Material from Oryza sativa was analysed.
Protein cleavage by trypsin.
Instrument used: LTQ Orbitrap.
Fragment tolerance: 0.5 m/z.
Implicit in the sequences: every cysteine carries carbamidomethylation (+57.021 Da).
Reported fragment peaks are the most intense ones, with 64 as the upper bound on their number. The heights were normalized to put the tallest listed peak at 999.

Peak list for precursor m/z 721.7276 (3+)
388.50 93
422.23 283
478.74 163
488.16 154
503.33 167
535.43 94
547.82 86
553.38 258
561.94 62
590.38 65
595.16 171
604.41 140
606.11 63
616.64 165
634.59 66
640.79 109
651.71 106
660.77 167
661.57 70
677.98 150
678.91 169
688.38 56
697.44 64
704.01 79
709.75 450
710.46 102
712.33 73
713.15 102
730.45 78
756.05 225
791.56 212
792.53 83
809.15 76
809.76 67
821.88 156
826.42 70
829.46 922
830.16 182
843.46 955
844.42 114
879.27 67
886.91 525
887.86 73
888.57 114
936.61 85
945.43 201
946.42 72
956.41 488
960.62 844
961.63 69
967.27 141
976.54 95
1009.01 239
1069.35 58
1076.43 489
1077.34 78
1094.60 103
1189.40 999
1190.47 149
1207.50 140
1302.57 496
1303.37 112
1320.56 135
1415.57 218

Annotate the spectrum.
388.50 [y3]; 422.23 [y7++]; 478.74 [y8++]; 488.16 [b4-H2O]; 503.33 [y4]; 535.43 [y9++]; 547.82 [b9++]; 553.38 [y14+++]; 604.41 [b10++]; 640.79 [y16+++]; 660.77 [b11++]; 677.98 [y12++]; 678.91 [y17+++]; 712.33 [y6-H2O]; 730.45 [y6]; 756.05 [y13++]; 809.15 [b6]; 821.88 [b14-H2O++]; 826.42 [y7-NH3]; 829.46 [y14++]; 843.46 [y7]; 844.42 [y7 13C]; 886.91 [y15++]; 888.57 [b15++]; 945.43 [b8-H2O or b16++]; 956.41 [y8]; 960.62 [y16++]; 1076.43 [b9-H2O]; 1077.34 [b9-H2O 13C]; 1094.60 [b9]; 1207.50 [b10]; 1302.57 [b11-H2O]; 1320.56 [b11]

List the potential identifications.
#1 ENFDFRPGMIIINLDLKK	99%

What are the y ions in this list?
y3, y4, y6, y7, y8, y9, y12, y13, y14, y15, y16 and y17.

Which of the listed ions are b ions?
b6, b9, b10, b11 and b15.

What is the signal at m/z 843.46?
Ion y7 is the peak at m/z 843.46: the last 7 residues (INLDLKK), charge 1+.